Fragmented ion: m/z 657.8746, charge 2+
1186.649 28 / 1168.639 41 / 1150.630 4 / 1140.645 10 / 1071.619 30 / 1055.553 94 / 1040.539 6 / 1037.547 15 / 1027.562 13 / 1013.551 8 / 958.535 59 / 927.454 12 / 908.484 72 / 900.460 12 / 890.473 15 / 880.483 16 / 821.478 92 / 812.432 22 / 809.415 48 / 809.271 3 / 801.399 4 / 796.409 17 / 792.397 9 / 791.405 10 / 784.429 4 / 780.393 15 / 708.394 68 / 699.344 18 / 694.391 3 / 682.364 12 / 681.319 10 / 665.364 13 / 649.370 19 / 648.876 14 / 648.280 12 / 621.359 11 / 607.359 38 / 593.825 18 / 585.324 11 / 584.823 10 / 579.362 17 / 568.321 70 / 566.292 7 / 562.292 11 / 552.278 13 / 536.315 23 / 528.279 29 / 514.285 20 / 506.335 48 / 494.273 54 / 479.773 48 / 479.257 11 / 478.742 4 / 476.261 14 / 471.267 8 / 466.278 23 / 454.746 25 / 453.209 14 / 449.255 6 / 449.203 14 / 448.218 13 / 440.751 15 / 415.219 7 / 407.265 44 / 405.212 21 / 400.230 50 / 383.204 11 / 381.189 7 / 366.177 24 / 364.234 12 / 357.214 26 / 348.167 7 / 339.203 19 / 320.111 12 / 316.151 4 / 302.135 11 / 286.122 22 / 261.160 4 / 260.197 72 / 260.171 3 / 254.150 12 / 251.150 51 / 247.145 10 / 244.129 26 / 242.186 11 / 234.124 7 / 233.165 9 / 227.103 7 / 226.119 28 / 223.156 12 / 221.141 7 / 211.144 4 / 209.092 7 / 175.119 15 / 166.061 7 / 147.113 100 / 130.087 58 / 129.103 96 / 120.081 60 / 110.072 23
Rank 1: KDLHLSDVFLK
Estimated probability: 0.99
Modifications: none; Formula: C61H99N15O17; Calculated mass: 1313.7343 Da; Error: +0.2 ppm; From protein: Complement component C6 (C6, P13671); Protein positions: 330-340; Precursor neutral mass: 1313.735 Da
Fragment assignments: 147.113 [y1], 260.197 [y2], 407.265 [y3], 506.335 [y4], 621.359 [y5], 708.394 [y6], 821.478 [y7], 958.535 [y8], 479.773 [y8++], 1071.619 [y9], 536.315 [y9++], 1186.649 [y10], 593.825 [y10++], 244.129 [b2], 357.214 [b3], 494.273 [b4], 607.359 [b5], 694.391 [b6], 809.415 [b7], 405.212 [b7++], 908.484 [b8], 454.746 [b8++], 1055.553 [b9], 528.279 [b9++], 1168.639 [b10], 584.823 [b10++], 129.103 [y1-H2O], 130.087 [y1-NH3], 242.186 [y2-H2O], 226.119 [b2-H2O], 227.103 [b2-NH3], 339.203 [b3-H2O], 476.261 [b4-H2O], 791.405 [b7-H2O], 792.397 [b7-NH3], 890.473 [b8-H2O], 1037.547 [b9-H2O], 1150.630 [b10-H2O], 466.278 [a4], 579.362 [a5], 1027.562 [a9], 1140.645 [a10], 648.876 [precursor-H2O++], 223.156 [int(LH-CO)], 233.165 [int(FL-CO)], 247.145 [int(VF)], 251.150 [int(LH)], 261.160 [int(FL)], 302.135 [int(SDV)], 316.151 [int(LSD)], 364.234 [int(LHL)], 366.177 [int(DLH)], 415.219 [int(LSDV)], 449.203 [int(SDVF)], 453.209 [int(HLSD)], 110.072 [imm. H], 120.081 [imm. F], 585.324 [b10++ iso1]

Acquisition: The sample derives from Homo sapiens. Fragmented using HCD.